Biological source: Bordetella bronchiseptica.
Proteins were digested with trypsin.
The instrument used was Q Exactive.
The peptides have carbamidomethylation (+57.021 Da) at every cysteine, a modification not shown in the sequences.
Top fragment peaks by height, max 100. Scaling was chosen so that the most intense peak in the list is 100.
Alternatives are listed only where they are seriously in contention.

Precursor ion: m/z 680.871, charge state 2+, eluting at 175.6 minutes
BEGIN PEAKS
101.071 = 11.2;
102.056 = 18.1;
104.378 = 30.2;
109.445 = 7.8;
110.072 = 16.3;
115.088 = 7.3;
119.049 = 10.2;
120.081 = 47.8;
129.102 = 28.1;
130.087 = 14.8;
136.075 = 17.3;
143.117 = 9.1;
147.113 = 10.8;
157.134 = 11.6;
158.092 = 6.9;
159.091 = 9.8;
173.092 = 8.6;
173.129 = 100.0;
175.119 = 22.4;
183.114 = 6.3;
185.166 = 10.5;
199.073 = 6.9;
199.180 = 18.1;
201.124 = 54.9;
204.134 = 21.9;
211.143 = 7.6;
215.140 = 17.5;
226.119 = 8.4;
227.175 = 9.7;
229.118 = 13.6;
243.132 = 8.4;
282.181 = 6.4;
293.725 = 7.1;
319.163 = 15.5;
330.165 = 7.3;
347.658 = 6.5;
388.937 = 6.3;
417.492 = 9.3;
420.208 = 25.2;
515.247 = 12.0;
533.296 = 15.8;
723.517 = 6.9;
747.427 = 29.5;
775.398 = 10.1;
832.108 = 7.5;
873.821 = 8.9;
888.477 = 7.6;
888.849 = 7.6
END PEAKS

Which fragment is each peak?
{"147.113": "y1 +K", "204.134": "y2 +G", "319.163": "y3 +D", "420.208": "y4 +T", "533.296": "y5 +I", "747.427": "y7 +TL", "201.124": "b2 +SL", "330.165": "b3 +E", "515.247": "b5 +NA", "129.102": "y1-H2O", "130.087": "y1-NH3", "183.114": "b2-H2O", "173.129": "a2", "199.180": "int(LI-CO)", "215.140": "int(TL)", "227.175": "int(LI)", "243.132": "int(LE)", "102.056": "immonium E"}

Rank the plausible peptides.
SLENAVTLITDGK
Confidence: 0.99

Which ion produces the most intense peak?
For m/z 173.129, the assignment is a2: the first 2 residues (SL), charge 1+, minus CO.

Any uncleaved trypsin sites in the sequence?
No.

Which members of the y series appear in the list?
y1, y2, y3, y4, y5 and y7.

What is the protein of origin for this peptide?
Peptidase S8/S53 domain-containing protein (Q4KN73), residues 597 to 609 (not unique: other genes encoding it, 1).